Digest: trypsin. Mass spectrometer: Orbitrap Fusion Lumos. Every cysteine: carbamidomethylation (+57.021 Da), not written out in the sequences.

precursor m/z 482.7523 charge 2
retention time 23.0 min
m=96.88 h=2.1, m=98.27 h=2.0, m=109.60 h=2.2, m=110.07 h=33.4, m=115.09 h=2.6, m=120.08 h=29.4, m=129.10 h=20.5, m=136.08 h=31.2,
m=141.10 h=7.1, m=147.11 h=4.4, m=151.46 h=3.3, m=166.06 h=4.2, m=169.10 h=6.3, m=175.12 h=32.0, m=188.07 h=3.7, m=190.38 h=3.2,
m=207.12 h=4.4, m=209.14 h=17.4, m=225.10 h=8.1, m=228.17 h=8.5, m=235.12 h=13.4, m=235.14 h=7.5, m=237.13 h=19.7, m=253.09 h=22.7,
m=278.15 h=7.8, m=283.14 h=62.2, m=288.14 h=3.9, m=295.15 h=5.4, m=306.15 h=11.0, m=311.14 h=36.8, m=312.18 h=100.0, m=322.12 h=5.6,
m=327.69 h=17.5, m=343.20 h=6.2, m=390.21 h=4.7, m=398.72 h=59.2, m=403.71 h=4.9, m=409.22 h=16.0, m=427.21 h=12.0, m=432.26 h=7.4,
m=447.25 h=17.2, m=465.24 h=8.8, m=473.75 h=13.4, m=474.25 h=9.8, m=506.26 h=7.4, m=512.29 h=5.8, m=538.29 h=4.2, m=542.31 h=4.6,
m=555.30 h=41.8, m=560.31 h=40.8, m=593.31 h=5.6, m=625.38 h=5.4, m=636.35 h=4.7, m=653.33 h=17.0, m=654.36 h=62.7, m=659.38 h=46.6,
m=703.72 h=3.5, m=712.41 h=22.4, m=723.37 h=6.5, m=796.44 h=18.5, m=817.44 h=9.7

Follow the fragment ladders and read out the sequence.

A neutral mass of 963.490 Da follows from the precursor at m/z 482.7523 with charge 2+.

y series, read from the C-terminus, starting from water plus a proton (19.018):
y1 175.12: +156.10 = R
y2 312.18: +137.06 = H
y3 427.21: +115.03 = D
y4 555.30: +128.09 = K
y5 654.36: +99.06 = V
y6 817.44: +163.08 = Y
Last y ion to whole peptide (MH+): 147.06 = F

In the b series, reading runs from the N-terminus and begins at a proton (1.007):
b2 311.14: +310.13 = possibly F + Y
b? 653.33: +342.19 = possibly R + W
Subtract the last b ion from the whole peptide (MH+, less water): 293.16 = possibly H + R

The peptide in the match is FYVKDHR, at 963.493 Da by calculation.

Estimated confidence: high, 99%
Assigned peaks:
312.18,y2
654.36,y5
283.14,a2
555.30,y4
311.14,b2
110.07,immonium H
175.12,y1
136.08,immonium Y
120.08,immonium F
253.09,internal DH
327.69,y5^2+
653.33,b5
409.22,y6^2+
473.75,parent-H2O^2+
427.21,y3
817.44,y6
228.17,internal VK
225.10,internal DH-CO
278.15,y4^2+
506.26,internal YVKD
343.20,internal VKD
295.15,y2-NH3